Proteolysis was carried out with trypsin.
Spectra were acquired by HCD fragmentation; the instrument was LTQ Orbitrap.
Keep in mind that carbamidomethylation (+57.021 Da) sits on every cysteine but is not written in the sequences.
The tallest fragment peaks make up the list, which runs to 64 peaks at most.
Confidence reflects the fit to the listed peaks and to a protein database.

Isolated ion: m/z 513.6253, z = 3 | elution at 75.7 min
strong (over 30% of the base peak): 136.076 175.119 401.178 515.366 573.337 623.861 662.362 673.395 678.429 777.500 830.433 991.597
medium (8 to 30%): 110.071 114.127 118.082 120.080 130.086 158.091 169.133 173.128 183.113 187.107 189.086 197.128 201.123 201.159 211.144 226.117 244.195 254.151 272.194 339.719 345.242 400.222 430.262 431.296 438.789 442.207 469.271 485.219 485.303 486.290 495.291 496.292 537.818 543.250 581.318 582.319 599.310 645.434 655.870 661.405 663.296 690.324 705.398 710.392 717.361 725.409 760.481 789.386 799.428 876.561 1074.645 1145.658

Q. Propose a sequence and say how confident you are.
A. {"[Dimethyl]-TVTAM[Oxidation]DVVYALK[Dimethyl]R": "probable"}

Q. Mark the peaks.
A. 130.086 b1+, 136.076 immonium Y, 158.091 y1-NH3+, 175.119 y1+, 201.159 a2+, 211.144 b2-H2O+, 339.719 y5++, 438.789 y7++, 496.292 y8++, 515.366 y4+, 623.861 y11-CH4SO++, 655.870 y11++, 661.405 y5-NH3+, 663.296 b6+, 673.395 y12-CH4SO++, 678.429 y5+, 705.398 y12++, 760.481 y6-NH3+, 777.500 y6+, 876.561 y7+, 991.597 y8+

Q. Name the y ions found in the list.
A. y1, y4, y5, y6, y7, y8, y11 and y12.

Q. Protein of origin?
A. Histone H4 (H4c1, P62806), residues 81 to 93; number of other genes with the same peptide: 1.

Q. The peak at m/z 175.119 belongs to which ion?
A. The peak at m/z 175.119 comes from y1+, that is, the last residue (R), charge 1+.